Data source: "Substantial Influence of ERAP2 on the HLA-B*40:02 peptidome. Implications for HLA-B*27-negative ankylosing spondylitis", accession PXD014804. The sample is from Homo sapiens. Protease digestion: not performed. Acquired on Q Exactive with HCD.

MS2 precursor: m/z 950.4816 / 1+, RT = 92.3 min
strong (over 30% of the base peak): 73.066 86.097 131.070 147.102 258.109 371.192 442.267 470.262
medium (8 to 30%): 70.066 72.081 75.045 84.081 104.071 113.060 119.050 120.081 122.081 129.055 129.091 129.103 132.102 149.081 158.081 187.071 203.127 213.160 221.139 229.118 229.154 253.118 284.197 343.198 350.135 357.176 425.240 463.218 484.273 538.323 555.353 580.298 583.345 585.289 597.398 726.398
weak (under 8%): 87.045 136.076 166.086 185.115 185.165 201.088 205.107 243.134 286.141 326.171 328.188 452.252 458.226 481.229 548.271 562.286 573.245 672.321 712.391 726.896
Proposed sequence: GEALVLDSF (0.99)
Mods: none; Chemical formula: C43H67N9O15; Calculated monoisotopic mass: 949.4757 Da; Error: -1.4 ppm; From protein: Bridge-like lipid transfer protein family member 2 (BLTP2, Q14667)
Assignments: {"72.08": "imm. V", "86.10": "imm. L/I", "120.08": "imm. F", "166.09": "y1", "187.07": "b2", "253.12": "y2", "258.11": "b3", "284.20": "internal ALV", "328.19": "internal VLD", "343.20": "a4", "350.14": "y3-18", "371.19": "b4", "442.27": "a5", "452.25": "b5-18", "463.22": "y4-18", "470.26": "b5", "481.23": "y4", "555.35": "a6", "562.29": "y5-18", "580.30": "y5", "583.35": "b6"}